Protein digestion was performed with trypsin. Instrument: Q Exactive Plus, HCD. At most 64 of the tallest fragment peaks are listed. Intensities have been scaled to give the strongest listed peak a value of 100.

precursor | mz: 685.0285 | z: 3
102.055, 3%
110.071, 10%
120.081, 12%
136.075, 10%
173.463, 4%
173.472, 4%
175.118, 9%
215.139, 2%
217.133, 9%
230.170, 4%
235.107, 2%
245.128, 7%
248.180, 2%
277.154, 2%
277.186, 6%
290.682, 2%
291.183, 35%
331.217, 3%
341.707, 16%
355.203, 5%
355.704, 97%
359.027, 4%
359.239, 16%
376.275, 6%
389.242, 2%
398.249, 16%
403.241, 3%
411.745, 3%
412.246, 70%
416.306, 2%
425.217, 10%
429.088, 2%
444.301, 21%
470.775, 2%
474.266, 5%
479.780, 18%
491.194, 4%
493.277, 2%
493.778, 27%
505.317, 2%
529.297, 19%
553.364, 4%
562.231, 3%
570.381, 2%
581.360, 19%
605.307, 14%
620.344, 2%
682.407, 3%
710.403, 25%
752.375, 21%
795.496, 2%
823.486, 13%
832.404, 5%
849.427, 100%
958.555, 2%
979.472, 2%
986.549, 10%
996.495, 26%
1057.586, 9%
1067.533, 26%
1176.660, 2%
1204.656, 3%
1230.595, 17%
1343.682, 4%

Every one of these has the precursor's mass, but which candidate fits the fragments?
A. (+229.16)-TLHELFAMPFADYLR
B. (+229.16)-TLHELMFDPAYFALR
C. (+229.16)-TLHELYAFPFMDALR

C, peptide (+229.16)-TLHELYAFPFMDALR. Count the b and y ions that match: 11 for A, 12 for B and 24 for C.

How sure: 99%
Annotation: 102.06 is immonium E, 110.07 is immonium H, 120.08 is immonium F, 136.08 is immonium Y, 175.12 is y1, 217.13 is internal-FP-CO, 230.17 is whole tag, 235.11 is internal-YA, 245.13 is internal-FP, 277.15 is internal-LY, 291.18 is b3^2, 331.22 is b1, 355.70 is b4^2, 359.24 is y3, 403.24 is b5-H2O^2, 412.25 is b5^2, 416.31 is a2, 425.22 is y7^2, 444.30 is b2, 474.27 is y4, 491.19 is internal-PFMD, 493.28 is internal-LHEL, 493.78 is b6^2, 529.30 is b7^2, 553.36 is a3, 562.23 is internal-PFMDA, 581.36 is b3, 605.31 is y5, 682.41 is a4, 710.40 is b4, 752.38 is y6, 795.50 is a5, 823.49 is b5, 832.40 is y7-NH3, 849.43 is y7, 958.56 is a6, 979.47 is y8-NH3, 986.55 is b6, 996.50 is y8, 1057.59 is b7, 1067.53 is y9, 1176.66 is a8, 1204.66 is b8, 1230.60 is y10, 1343.68 is y11